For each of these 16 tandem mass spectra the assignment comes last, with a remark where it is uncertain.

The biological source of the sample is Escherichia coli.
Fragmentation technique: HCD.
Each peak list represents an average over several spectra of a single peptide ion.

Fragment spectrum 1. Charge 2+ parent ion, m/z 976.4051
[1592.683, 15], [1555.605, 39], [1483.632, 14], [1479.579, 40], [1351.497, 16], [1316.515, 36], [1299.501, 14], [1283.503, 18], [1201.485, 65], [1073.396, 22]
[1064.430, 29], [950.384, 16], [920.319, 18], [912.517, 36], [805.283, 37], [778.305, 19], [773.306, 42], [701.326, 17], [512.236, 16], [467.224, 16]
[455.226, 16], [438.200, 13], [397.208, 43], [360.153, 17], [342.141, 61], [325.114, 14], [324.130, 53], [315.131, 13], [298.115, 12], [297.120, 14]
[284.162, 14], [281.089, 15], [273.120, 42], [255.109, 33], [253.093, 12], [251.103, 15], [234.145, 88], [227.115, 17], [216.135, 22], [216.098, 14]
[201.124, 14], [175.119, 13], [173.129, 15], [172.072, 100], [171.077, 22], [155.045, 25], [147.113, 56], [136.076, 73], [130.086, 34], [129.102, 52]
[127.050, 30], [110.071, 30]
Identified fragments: 110.071 [H immonium] | 129.102 [y1-H2O] | 130.086 [y1-NH3] | 136.076 [Y immonium] | 147.113 [y1] | 155.045 [b2-NH3] | 172.072 [b2] | 173.129 [int(SL-CO)] | 201.124 [int(SL)] | 216.098 [int(NT)] | 216.135 [y2-H2O] | 234.145 [y2] | 251.103 [int(YS)] | 253.093 [int(DH)] | 255.109 [b3-H2O] | 273.120 [b3] | 342.141 [b4-H2O] | 360.153 [b4] | 397.208 [y3] | 455.226 [b5-H2O] | 778.305 [b14^2] | 950.384 [y8] | 1064.430 [y9] | 1201.485 [y10] | 1316.515 [y11] | 1479.579 [y12] | 1555.605 [b14]
Rank 1: GNTSLYDHNNNTSDYSK with a sodium ion in place of a proton (+21.982 Da); the site is not settled, 99%

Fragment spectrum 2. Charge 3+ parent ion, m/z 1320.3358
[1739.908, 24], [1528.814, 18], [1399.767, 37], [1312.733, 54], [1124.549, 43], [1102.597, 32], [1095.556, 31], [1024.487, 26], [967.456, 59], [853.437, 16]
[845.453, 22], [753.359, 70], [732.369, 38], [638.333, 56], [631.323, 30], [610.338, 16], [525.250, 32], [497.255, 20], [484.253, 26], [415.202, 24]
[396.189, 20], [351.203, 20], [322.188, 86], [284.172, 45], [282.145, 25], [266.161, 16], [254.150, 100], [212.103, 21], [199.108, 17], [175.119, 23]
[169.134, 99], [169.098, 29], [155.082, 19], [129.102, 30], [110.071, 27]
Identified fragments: 110.071 [H immonium] | 129.102 [a2] | 254.150 [b3] | 266.161 [y2-H2O] | 284.172 [y2] | 351.203 [int(VPPG)] | 396.189 [y3-NH3] | 415.202 [int(PAVM[Oxidation])] | 484.253 [y4] | 525.250 [int(PPGC[Carbamidomethyl]L)] | 631.323 [y5] | 638.333 [int(PPGC[Carbamidomethyl]LI)] | 732.369 [y6] | 845.453 [y7] | 1102.597 [y10] | 1312.733 [y12] | 1399.767 [y13] | 1528.814 [y14] | 1739.908 [y16-CH4SO]
Rank 1: GVPVPPGC[Carbamidomethyl]LIDVN[Deamidated]GVPTTNPAVM[Oxidation]QESPLGSLLTFAEHK, 75%; or GVPVPPGC[Carbamidomethyl]LIDVNGVPTTN[Deamidated]PAVM[Oxidation]QESPLGSLLTFAEHK, 10%
Positional isomers that this scan does not fully resolve.

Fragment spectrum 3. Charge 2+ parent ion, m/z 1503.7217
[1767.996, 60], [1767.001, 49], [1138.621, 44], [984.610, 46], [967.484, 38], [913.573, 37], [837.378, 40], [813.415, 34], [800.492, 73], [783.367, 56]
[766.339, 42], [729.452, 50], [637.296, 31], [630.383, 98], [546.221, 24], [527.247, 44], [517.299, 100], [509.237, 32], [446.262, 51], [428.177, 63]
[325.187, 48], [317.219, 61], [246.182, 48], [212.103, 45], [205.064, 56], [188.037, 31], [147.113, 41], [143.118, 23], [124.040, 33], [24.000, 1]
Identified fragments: 147.113 [y1] | 205.064 [b2] | 212.103 [int(PN)] | 246.182 [y2] | 317.219 [y3] | 325.187 [int(PNL)] | 428.177 [b5-CH4SO] | 446.262 [y4] | 517.299 [y5] | 527.247 [b6-CH4SO] | 630.383 [y6] | 729.452 [y7] | 800.492 [y8] | 913.573 [y9] | 984.610 [y10]
Rank 1: GM[Oxidation]N[Deamidated]TAVGDEGGYAPNLGSNAEALAVIAEAVK, 40%; or GM[Oxidation]NTAVGDEGGYAPN[Deamidated]LGSNAEALAVIAEAVK, 30%; or GM[Oxidation]NTAVGDEGGYAPNLGSN[Deamidated]AEALAVIAEAVK, 15%
Positional isomers that this scan does not fully resolve.

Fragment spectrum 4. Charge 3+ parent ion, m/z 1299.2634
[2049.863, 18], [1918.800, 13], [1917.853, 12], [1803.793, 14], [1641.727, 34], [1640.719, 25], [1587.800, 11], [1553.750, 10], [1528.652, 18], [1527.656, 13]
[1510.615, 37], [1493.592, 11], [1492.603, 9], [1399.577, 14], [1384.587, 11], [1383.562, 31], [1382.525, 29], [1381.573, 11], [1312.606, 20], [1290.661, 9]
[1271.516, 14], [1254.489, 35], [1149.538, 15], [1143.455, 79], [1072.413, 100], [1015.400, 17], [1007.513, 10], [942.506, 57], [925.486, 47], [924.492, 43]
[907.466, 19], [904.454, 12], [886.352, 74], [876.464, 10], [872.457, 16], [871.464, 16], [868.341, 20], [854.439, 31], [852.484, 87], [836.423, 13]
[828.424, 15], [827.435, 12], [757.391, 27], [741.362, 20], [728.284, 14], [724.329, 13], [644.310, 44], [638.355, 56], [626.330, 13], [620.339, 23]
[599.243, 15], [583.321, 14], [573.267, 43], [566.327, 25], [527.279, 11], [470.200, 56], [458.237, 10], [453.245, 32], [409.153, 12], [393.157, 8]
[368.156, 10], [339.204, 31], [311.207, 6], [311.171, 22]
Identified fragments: 339.204 [int(PQL)] | 453.245 [int(PQLN)] | 470.200 [y4] | 566.327 [int(PQLNL)] | 599.243 [y5] | 626.330 [b6-H2O] | 728.284 [y6] | 741.362 [b7-NH3] | 854.439 [b8-NH3] | 868.341 [y8-H2O] | 871.464 [b8] | 872.457 [b8 13C] | 886.352 [y8] | 924.492 [b9-H2O] | 925.486 [b9-NH3] | 942.506 [b9] | 1015.400 [y9] | 1072.413 [y10] | 1143.455 [y11] | 1254.489 [y12-NH3] | 1271.516 [y12] | 1381.573 [y13-H2O] | 1399.577 [y13] | 1510.615 [y14-NH3] | 1527.656 [y14] | 1528.652 [y14 13C] | 1640.719 [y15] | 1641.727 [y15 13C] | 1803.793 [y16] | 1918.800 [y17] | 2049.863 [y18]
Rank 1: GTFPQLNLAPVN[Deamidated]FDALFMN[Deamidated]YLQQQAGEGTEEHQDA, 90%

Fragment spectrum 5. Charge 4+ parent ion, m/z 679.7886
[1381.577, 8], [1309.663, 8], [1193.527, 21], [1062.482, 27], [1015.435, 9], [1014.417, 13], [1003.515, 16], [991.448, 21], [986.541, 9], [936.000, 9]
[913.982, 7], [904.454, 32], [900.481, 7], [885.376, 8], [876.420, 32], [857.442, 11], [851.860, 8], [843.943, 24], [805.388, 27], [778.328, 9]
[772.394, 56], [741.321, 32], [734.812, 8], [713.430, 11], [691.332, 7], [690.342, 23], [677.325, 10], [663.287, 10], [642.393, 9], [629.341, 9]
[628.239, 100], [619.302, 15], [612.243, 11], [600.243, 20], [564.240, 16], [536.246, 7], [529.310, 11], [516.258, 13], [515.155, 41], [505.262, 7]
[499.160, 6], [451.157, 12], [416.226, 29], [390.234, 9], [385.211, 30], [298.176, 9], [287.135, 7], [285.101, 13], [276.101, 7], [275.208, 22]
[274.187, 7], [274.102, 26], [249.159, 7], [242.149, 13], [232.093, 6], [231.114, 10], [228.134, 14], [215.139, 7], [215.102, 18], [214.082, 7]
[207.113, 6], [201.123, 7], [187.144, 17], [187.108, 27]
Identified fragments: 187.108 [y3-NH3^2] | 201.123 [int(IS)] | 214.082 [int(SSG-H2O)] | 232.093 [int(SSG)] | 274.102 [int(SGE)] | 275.208 [y2] | 276.101 [int(SGM)] | 285.101 [b2] | 390.234 [y3] | 451.157 [b4-CH4SO] | 505.262 [y4] | 515.155 [b4] | 564.240 [b5-CH4SO] | 600.243 [a5] | 619.302 [y5] | 628.239 [b5] | 677.325 [b6-CH4SO] | 690.342 [y6] | 734.812 [y13^2] | 741.321 [b6] | 778.328 [y14^2] | 851.860 [y15^2] | 876.420 [y7] | 885.376 [b8] | 991.448 [y8] | 1014.417 [b9] | 1015.435 [b9 13C] | 1062.482 [y9] | 1193.527 [y10] | 1381.577 [y12]
Rank 1: HM[Oxidation]DDIISGEFSSGMMADWANDDKK, 99%

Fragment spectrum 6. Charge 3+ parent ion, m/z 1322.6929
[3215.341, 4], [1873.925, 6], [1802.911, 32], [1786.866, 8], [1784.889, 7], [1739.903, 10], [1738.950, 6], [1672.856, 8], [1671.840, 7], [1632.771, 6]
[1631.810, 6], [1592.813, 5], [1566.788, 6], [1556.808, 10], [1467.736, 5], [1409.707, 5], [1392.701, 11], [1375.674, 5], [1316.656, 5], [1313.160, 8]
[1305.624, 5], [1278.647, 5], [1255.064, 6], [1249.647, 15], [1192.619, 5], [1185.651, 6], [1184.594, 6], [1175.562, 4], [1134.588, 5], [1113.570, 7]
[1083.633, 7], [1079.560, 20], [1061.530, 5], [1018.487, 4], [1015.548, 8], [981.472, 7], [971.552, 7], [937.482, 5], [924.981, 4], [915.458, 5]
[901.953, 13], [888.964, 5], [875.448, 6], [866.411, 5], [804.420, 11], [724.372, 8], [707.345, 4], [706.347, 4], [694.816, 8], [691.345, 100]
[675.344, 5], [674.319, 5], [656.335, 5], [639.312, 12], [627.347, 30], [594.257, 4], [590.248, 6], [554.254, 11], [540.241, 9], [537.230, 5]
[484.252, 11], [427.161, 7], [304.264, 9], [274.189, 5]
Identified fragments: 427.161 [b6-NH3] | 540.241 [b7-NH3] | 554.254 [int(PDGGNI)] | 627.347 [y6-CH4SO] | 639.312 [b8-NH3] | 656.335 [b8] | 674.319 [y6-NH3] | 691.345 [y6] | 804.420 [y7] | 866.411 [b10-NH3] | 875.448 [y8] | 901.953 [y18^2] | 937.482 [y19^2] | 981.472 [b11-NH3] | 1015.548 [y10-CH4SO] | 1061.530 [y10-H2O] | 1079.560 [y10] | 1175.562 [y11-NH3] | 1184.594 [b13] | 1185.651 [y12-CH4SO] | 1192.619 [y11] | 1249.647 [y12] | 1278.647 [y26^2] | 1316.656 [parent-H2O^3] | 1392.701 [b15-H2O] | 1467.736 [b16] | 1784.889 [y18-H2O] | 1802.911 [y18] | 1873.925 [y19]
Rank 1: GNSGGALVNLN[Deamidated]GELIGINTAILAPDGGNIGIGFAIPSNM[Oxidation]VK, 60%; or GNSGGALVN[Deamidated]LNGELIGINTAILAPDGGNIGIGFAIPSNM[Oxidation]VK, 15%; or GN[Deamidated]SGGALVNLNGELIGINTAILAPDGGNIGIGFAIPSNM[Oxidation]VK, 5%
Positional isomers that this scan does not fully resolve.

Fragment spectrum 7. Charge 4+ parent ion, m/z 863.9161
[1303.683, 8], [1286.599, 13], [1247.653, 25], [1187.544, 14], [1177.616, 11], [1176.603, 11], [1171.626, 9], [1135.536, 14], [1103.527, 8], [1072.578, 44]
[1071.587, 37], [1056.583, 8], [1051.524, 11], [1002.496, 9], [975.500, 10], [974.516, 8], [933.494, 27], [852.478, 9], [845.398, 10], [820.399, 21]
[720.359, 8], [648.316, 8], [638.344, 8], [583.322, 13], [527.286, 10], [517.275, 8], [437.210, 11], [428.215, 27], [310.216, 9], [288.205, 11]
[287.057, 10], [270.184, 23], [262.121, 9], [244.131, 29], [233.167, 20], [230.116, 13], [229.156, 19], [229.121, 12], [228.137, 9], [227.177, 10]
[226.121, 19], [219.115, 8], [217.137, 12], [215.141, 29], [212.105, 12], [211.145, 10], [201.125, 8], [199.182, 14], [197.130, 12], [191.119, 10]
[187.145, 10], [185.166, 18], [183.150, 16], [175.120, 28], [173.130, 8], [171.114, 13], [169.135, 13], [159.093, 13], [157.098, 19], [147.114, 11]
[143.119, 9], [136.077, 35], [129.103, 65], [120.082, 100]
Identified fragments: 120.082 [F immonium] | 129.103 [a2] | 157.098 [b2] | 175.120 [y1] | 270.184 [b3] | 517.275 [y5] | 648.316 [y6] | 820.399 [y8] | 933.494 [y9] | 1051.524 [y20^2] | 1103.527 [b21^2] | 1176.603 [y11] | 1177.616 [y11 13C] | 1187.544 [b23-H2O^2] | 1247.653 [y12]
Rank 1: GVLFNSGEFN[Deamidated]GLDHEAAFN[Deamidated]AIADKLTAMGVGER, 55%; or GVLFN[Deamidated]SGEFN[Deamidated]GLDHEAAFNAIADKLTAMGVGER, 20%; or GVLFN[Deamidated]SGEFNGLDHEAAFN[Deamidated]AIADKLTAMGVGER, 10%
Positional isomers that this scan does not fully resolve.

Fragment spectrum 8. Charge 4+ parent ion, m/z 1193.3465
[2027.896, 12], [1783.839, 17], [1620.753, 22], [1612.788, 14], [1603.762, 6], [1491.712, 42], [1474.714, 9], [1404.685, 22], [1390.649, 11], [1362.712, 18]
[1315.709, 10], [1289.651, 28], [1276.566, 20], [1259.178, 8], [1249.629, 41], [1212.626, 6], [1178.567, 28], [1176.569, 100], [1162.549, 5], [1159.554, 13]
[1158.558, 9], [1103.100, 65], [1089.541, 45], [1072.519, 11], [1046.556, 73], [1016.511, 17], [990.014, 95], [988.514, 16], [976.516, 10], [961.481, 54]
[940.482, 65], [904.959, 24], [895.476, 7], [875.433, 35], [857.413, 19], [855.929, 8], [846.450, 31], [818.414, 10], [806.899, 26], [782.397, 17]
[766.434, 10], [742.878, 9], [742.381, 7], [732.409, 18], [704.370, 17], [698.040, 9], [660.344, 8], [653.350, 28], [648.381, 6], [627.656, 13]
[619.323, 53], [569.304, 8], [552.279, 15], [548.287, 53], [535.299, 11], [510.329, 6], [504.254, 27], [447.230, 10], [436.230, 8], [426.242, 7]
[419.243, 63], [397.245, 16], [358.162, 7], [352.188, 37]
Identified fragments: 358.162 [int(LDE)] | 419.243 [y3] | 436.230 [b5] | 535.299 [b6] | 548.287 [y4] | 619.323 [y5] | 648.381 [b7] | 653.350 [int(PDVILD)] | 660.344 [b20^3] | 698.040 [b21^3] | 732.409 [y6] | 742.381 [b15^2] | 742.878 [b15^2 13C] | 806.899 [b16^2] | 846.450 [y7] | 904.959 [b18^2] | 940.482 [b19^2] | 961.481 [y8] | 988.514 [a10] | 990.014 [b20^2] | 1016.511 [b10] | 1046.556 [b21^2] | 1072.519 [y9-H2O] | 1103.100 [b22^2] | 1212.626 [b12] | 1612.788 [b16]
Rank 1: GLGHAVLC[Carbamidomethyl]AHPVVGDEPVAVILPDVILDEYESDLSQ[Deamidated]DNLAEMIR, 50%; or GLGHAVLC[Carbamidomethyl]AHPVVGDEPVAVILPDVILDEYESDLSQDN[Deamidated]LAEMIR, 40%
Positional isomers that this scan does not fully resolve.

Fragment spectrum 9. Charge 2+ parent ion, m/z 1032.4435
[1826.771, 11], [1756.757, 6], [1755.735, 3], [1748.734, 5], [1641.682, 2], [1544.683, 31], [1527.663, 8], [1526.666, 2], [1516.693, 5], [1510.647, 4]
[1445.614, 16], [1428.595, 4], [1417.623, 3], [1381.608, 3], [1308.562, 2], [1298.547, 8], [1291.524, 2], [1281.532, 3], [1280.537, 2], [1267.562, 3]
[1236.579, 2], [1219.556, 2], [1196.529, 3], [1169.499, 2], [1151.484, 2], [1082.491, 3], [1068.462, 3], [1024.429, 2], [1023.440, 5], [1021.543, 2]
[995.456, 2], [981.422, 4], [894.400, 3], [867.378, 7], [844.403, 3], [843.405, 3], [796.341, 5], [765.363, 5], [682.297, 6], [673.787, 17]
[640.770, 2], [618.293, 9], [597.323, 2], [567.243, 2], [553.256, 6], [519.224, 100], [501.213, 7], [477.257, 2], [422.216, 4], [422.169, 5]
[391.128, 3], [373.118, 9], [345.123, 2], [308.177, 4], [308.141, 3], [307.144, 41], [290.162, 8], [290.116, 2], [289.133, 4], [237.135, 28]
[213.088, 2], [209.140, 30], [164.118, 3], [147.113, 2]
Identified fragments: 147.113 [y1] | 209.140 [a2] | 213.088 [int(PD)] | 237.135 [b2] | 289.133 [y2-H2O] | 290.116 [y2-NH3] | 290.162 [b3-H2O] | 307.144 [y2] | 308.177 [b3] | 373.118 [int(PDC[Carbamidomethyl])] | 422.169 [y3] | 422.216 [b4] | 501.213 [y4-H2O] | 519.224 [y4] | 553.256 [b5] | 618.293 [y5] | 682.297 [b6] | 765.363 [y6] | 796.341 [b7] | 867.378 [b8] | 894.400 [y7] | 995.456 [y8] | 1023.440 [parent-H2O^2] | 1082.491 [y9] | 1281.532 [b12-H2O] | 1428.595 [b13-H2O] | 1527.663 [b14-H2O]
Rank 1: HVANMENAN[Deamidated]STEFVPDC[Carbamidomethyl]K, 75%; or HVANMEN[Deamidated]ANSTEFVPDC[Carbamidomethyl]K, 20%
Positional isomers that this scan does not fully resolve.

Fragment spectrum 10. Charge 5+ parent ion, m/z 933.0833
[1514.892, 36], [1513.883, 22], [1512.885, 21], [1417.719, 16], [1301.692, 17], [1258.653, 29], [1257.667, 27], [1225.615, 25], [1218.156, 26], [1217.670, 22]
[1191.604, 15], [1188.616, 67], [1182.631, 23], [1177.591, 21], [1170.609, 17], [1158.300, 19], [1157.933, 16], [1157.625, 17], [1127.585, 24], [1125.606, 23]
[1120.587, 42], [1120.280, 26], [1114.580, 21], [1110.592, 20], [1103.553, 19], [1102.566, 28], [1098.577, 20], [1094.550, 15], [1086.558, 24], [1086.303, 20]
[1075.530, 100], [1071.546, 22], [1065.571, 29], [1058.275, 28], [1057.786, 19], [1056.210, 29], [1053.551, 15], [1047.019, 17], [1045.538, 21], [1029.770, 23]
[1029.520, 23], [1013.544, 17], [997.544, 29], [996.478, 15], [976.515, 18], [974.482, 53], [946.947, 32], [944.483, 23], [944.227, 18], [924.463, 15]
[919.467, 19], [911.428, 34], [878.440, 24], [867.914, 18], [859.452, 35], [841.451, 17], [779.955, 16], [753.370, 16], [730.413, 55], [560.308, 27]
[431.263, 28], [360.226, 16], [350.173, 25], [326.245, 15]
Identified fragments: 360.226 [y3] | 431.263 [y4] | 560.308 [y5] | 730.413 [y7] | 841.451 [b8] | 859.452 [y8] | 974.482 [y9] | 997.544 [b10] | 1053.551 [b22-NH3^2] | 1075.530 [y10] | 1170.609 [y11-H2O] | 1188.616 [y11] | 1301.692 [y12]
Rank 1: GQPSKPFVGVLSAGIN[Deamidated]AASPN[Deamidated]KELAKEFLEN[Deamidated]YLLTDEGLEAVNK, 90%

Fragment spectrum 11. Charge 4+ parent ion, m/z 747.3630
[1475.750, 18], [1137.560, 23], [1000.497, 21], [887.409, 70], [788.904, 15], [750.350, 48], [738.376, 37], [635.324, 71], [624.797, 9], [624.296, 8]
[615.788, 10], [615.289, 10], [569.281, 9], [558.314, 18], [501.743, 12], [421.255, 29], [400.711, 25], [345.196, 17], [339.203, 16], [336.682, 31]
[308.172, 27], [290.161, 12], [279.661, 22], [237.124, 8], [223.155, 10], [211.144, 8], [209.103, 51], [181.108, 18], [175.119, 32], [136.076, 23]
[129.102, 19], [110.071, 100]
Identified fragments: 110.071 [H immonium] | 136.076 [Y immonium] | 175.119 [y1] | 181.108 [a2] | 209.103 [b2] | 211.144 [int(PL)] | 279.661 [b5^2] | 290.161 [b3-H2O] | 308.172 [b3] | 336.682 [b6^2] | 339.203 [int(PLQ)] | 400.711 [b7^2] | 421.255 [b4] | 501.743 [b9^2] | 558.314 [b5] | 569.281 [y10^2] | 615.289 [b12-H2O^2] | 615.788 [b12-H2O^2 13C] | 624.296 [b12^2] | 624.797 [y11-NH3^2] | 635.324 [y6] | 738.376 [y13^2] | 750.350 [y7] | 788.904 [y14^2] | 887.409 [y8] | 1000.497 [y9] | 1137.560 [y10] | 1475.750 [y13]
Rank 1: HAVIHNQSN[Deamidated]GSTYTPLQHIHN[Deamidated]GQGAFR, 98%

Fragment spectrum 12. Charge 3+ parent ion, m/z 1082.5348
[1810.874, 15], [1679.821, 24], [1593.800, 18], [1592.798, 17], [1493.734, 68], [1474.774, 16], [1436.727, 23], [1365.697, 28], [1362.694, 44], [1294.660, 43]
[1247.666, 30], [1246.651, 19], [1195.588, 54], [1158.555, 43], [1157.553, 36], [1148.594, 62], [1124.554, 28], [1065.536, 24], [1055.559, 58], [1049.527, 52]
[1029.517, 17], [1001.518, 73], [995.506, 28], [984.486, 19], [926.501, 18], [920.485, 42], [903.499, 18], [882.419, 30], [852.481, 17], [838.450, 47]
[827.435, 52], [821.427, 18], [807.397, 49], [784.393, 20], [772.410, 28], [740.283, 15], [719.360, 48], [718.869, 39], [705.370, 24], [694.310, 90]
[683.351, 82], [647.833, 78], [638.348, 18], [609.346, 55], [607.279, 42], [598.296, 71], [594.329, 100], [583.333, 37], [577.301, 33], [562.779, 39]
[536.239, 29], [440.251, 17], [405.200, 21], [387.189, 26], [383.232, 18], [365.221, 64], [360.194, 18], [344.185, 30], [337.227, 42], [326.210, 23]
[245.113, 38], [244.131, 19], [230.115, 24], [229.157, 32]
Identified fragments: 598.296 [b5] | 683.351 [b11-H2O^2] | 784.393 [b6] | 838.450 [y16-NH3^2] | 882.419 [y17^2] | 903.499 [y9] | 1049.527 [b18-NH3^2] | 1157.553 [b9] | 1158.555 [b9 13C] | 1246.651 [y12] | 1365.697 [b11-H2O] | 1474.774 [y14] | 1493.734 [b27^2]
Rank 1: HLAEFWMLEPEVAFAN[Deamidated]LN[Deamidated]DIAGLAEAMLK, 90%

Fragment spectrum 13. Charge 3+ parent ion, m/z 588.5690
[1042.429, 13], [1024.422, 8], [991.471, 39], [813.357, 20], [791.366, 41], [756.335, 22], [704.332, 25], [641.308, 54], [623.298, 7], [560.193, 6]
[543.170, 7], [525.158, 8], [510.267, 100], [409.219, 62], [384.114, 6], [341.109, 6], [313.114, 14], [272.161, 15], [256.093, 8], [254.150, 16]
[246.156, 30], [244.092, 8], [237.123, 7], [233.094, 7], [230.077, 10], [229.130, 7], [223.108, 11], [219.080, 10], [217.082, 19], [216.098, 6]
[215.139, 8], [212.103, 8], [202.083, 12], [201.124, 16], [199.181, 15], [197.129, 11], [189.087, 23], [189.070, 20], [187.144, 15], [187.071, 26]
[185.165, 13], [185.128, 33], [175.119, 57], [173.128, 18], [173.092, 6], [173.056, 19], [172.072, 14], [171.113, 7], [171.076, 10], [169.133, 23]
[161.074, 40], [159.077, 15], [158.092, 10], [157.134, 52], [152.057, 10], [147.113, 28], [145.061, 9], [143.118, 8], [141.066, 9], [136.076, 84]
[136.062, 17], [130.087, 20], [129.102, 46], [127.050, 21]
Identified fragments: 136.076 [Y immonium] | 158.092 [y1-NH3] | 172.072 [b2] | 175.119 [y1] | 229.130 [y2-NH3] | 246.156 [y2] | 341.109 [b4-NH3] | 409.219 [y3] | 510.267 [y4] | 543.170 [b6-NH3] | 560.193 [b6] | 623.298 [y5-H2O] | 641.308 [y5] | 756.335 [y6] | 813.357 [y7] | 1024.422 [y10-NH3]
Rank 1: GNGEDSYGGNGDMTYAR, 99%

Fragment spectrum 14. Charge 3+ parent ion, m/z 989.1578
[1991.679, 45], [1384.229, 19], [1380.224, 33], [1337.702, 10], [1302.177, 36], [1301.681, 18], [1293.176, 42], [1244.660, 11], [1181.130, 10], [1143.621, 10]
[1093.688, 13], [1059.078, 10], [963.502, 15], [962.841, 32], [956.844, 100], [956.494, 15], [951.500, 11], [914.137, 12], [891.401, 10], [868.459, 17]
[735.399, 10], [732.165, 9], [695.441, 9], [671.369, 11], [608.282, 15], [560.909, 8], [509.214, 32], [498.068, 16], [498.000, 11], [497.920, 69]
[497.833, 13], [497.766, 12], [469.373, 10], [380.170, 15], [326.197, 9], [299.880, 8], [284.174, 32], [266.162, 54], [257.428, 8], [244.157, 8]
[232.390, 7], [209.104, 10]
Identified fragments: 266.162 [y2-H2O] | 284.174 [y2] | 380.170 [b4] | 509.214 [b5] | 608.282 [b6] | 956.494 [parent-H3PO4^3]
Rank 1: HGGQEVY[Phospho]HIHMHLLGGRPLGPMLAHK, 60%

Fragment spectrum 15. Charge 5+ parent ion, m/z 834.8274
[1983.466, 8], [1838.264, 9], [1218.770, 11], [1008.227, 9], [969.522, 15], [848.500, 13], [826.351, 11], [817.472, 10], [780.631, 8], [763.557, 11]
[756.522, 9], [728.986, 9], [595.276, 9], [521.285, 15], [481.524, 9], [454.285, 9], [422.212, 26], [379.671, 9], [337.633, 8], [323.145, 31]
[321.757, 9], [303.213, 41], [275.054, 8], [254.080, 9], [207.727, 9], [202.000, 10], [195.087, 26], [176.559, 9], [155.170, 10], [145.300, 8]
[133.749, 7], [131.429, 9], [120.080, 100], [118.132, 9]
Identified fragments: 120.080 [F immonium] | 195.087 [b2] | 303.213 [y2] | 323.145 [b3] | 422.212 [b4] | 521.285 [b5] | 848.500 [y7]
Rank 1: GHQVVASSSLVPHN[Deamidated]DPTLLFTNAGM[Oxidation]NQFKDVFLGLDKR, 20%; or GHQVVASSSLVPHNDPTLLFTNAGM[Oxidation]N[Deamidated]QFKDVFLGLDKR, 20%; or GHQVVASSSLVPHNDPTLLFTN[Deamidated]AGM[Oxidation]NQFKDVFLGLDKR, 15%
Positional isomers that this scan does not fully resolve.

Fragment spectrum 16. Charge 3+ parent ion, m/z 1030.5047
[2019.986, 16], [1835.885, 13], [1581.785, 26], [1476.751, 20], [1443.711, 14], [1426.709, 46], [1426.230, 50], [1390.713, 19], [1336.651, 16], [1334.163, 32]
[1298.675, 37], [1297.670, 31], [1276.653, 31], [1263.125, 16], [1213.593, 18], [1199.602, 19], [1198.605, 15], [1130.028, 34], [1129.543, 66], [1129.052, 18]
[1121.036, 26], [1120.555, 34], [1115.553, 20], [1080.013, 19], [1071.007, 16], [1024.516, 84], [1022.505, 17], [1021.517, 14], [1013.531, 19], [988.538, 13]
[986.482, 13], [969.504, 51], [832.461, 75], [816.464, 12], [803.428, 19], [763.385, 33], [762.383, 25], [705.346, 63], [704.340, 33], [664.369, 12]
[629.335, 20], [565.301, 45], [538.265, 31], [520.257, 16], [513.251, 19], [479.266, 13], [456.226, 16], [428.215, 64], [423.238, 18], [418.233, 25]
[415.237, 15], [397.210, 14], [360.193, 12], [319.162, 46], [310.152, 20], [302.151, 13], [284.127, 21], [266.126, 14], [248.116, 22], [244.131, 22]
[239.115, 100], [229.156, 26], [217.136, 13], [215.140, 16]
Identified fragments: 215.140 [int(IT)] | 239.115 [b2] | 310.152 [b3] | 319.162 [y3] | 415.237 [int(PAVF)] | 418.233 [y4] | 423.238 [b4] | 520.257 [b5-H2O] | 538.265 [b5] | 565.301 [y5] | 629.335 [int(PAVFVN[Deamidated])] | 664.369 [y6] | 832.461 [y8] | 988.538 [y10] | 1022.505 [y19-H2O^2] | 1024.516 [parent-H2O^3] | 1071.007 [b20-H2O^2] | 1080.013 [b20^2] | 1120.555 [b21-H2O^2] | 1121.036 [b21-NH3^2] | 1129.543 [b21^2] | 1130.028 [b21^2 13C] | 1213.593 [b23^2] | 1263.125 [b24^2] | 1276.653 [y24^2] | 1334.163 [y25^2] | 1336.651 [b25^2] | 1390.713 [y26^2] | 1426.230 [y27^2] | 1426.709 [y27^2 13C] | 1443.711 [b27^2] | 1476.751 [y28^2]
Rank 1: HTAIDGGTFQNEITDRN[Deamidated]VMGVPAVFVN[Deamidated]GK, 50%; or HTAIDGGTFQN[Deamidated]EITDRNVMGVPAVFVN[Deamidated]GK, 40%
Positional isomers that this scan does not fully resolve.